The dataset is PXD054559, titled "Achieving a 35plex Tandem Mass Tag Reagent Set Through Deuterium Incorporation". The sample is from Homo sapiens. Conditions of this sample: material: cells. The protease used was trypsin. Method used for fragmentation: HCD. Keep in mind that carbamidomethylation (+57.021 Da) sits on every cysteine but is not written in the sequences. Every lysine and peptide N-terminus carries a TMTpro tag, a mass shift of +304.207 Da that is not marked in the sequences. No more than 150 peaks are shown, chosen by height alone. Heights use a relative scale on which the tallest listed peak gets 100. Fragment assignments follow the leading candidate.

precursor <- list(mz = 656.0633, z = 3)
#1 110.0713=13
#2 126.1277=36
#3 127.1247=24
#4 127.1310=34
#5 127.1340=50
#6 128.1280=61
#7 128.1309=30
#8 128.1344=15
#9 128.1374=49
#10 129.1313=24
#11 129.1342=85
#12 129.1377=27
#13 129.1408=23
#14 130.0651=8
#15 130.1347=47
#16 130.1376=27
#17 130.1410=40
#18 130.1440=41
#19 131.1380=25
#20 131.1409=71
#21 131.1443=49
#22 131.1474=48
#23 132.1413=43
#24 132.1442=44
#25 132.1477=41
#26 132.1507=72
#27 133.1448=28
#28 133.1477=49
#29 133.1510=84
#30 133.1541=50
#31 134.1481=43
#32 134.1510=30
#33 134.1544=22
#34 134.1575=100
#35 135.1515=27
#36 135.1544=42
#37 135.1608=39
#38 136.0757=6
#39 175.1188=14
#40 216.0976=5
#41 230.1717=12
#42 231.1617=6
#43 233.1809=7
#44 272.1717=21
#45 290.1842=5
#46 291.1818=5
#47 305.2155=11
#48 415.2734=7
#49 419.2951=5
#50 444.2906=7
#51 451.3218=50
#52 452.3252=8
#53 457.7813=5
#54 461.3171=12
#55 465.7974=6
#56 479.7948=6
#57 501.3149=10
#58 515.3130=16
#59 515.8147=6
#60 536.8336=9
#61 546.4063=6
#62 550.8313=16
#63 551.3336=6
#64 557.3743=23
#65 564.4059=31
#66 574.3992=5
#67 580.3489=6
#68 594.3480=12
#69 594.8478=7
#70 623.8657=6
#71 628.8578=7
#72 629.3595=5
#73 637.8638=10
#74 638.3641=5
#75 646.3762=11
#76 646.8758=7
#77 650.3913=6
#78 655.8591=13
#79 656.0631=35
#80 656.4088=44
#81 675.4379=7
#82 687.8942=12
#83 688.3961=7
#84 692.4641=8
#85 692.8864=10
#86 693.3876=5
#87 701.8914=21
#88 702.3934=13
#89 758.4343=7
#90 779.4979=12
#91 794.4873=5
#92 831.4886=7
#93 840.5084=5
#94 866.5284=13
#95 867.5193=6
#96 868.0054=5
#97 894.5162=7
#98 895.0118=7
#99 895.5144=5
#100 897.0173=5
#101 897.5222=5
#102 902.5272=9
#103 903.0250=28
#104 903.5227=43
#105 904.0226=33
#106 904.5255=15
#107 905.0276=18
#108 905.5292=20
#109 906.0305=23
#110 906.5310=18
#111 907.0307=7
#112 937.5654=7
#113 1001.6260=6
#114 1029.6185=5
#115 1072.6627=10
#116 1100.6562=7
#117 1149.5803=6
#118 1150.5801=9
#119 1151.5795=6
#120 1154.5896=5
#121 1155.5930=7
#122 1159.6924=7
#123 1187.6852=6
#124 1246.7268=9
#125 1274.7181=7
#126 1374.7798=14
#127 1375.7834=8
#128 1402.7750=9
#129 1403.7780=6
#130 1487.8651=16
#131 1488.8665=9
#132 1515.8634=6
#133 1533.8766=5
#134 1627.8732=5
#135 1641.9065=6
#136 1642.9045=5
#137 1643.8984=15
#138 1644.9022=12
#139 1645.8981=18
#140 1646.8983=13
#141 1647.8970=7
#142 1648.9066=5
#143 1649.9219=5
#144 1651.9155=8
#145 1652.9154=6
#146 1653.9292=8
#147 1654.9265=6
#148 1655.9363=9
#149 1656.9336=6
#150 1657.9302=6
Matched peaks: y1 (451.32); y2 (564.41); y3 (692.46); y4 (779.50); y5 (866.53); y6 (937.57); b1 (461.32); b1^2+ (231.16); b2 (574.40); b5^2+ (479.79); b6 (1029.62); b6^2+ (515.31); b7 (1100.66); b7^2+ (550.83); b8 (1187.69); b8^2+ (594.35); b9 (1274.72); b9^2+ (637.86); b10 (1402.78); b10^2+ (701.89); b11 (1515.86); b11^2+ (758.43); y3-NH3 (675.44); y10-H2O (1374.78); y10-H2O^2+ (687.89); y11-H2O (1487.87); b2-NH3 (557.37); b4-NH3 (840.51); b9-H2O^2+ (628.86); b10-H2O^2+ (692.89); a2 (546.41); a6 (1001.63); a7 (1072.66); a8 (1159.69); a9 (1246.73); prec-NH3^3+ (650.39); prec^3+ (656.06); int SQ (216.10); intact tag (305.22); tag reporter (126.13); tag reporter (127.12); tag reporter (127.13); tag reporter (127.13); tag reporter (128.13); tag reporter (128.13); tag reporter (128.13); tag reporter (128.14); tag reporter (129.13); tag reporter (129.13); tag reporter (129.14); tag reporter (129.14); tag reporter (130.13); tag reporter (130.14); tag reporter (130.14); tag reporter (130.14); tag reporter (131.14); tag reporter (131.14); tag reporter (131.14); tag reporter (131.15); tag reporter (132.14); tag reporter (132.14); tag reporter (132.15); tag reporter (132.15); tag reporter (133.14); tag reporter (133.15); tag reporter (133.15); tag reporter (133.15); tag reporter (134.15); tag reporter (134.15); tag reporter (134.15); tag reporter (134.16); tag reporter (135.15); tag reporter (135.15); tag reporter (135.16); y1 isotope (452.33); b6^2+ isotope (515.81); b7^2+ isotope (551.33); b8^2+ isotope (594.85); b9-H2O^2+ isotope (629.36); b9^2+ isotope (638.36); y10-H2O^2+ isotope (688.40); b10-H2O^2+ isotope (693.39); b10^2+ isotope (702.39); y10-H2O isotope (1375.78); b10 isotope (1403.78); y11-H2O isotope (1488.87)
Top hit: RIPWTAASSQLK
How sure: very high
Could also be: -
Elemental formula: C77[13C]14H150N20[15N]4O23 | Monoisotopic mass: 1965.1657 Da | Precursor error: +1.2 ppm | Matched intensity: 76% | Backbone bonds with an ion: 9 of 11 | Organism: Homo sapiens | Precursor neutral mass: 1965.168 Da